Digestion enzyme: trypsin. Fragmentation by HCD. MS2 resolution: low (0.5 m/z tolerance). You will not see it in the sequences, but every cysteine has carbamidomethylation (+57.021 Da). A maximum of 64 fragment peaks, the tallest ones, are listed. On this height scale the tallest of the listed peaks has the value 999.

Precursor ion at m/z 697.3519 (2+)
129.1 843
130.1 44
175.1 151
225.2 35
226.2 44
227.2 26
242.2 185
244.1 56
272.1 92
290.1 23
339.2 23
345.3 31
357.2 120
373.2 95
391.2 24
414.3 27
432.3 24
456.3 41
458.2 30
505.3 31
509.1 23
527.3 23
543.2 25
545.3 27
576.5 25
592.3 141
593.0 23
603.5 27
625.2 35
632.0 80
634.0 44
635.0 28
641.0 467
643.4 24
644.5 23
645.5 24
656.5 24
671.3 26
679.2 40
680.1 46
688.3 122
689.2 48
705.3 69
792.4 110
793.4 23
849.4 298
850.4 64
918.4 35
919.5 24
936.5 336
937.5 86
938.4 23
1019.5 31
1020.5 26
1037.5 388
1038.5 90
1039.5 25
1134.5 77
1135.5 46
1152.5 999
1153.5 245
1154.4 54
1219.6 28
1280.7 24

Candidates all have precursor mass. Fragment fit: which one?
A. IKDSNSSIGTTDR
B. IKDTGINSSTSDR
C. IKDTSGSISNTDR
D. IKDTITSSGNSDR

C, IKDTSGSISNTDR. Matching b and y ions: 12 for A, 13 for B, 21 for C and 14 for D.

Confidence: 0.99
Fragment assignments: 175.1 y1, 225.2 b2-NH3, 242.2 b2, 272.1 y2-H2O, 290.1 y2, 339.2 b3-H2O, 357.2 b3, 373.2 y3-H2O, 391.2 y3, 458.2 b4, 505.3 y4, 527.3 b5-H2O, 545.3 b5, 592.3 y5, 641.0 y12^2, 671.3 b7-H2O, 705.3 y6, 792.4 y7, 793.4 y7 iso1, 849.4 y8, 850.4 y8 iso1, 918.4 y9-H2O, 936.5 y9, 937.5 y9 iso1, 1019.5 y10-H2O, 1037.5 y10, 1038.5 y10 iso1, 1134.5 y11-H2O, 1152.5 y11, 1153.5 y11 iso1, 1219.6 b12, 1280.7 y12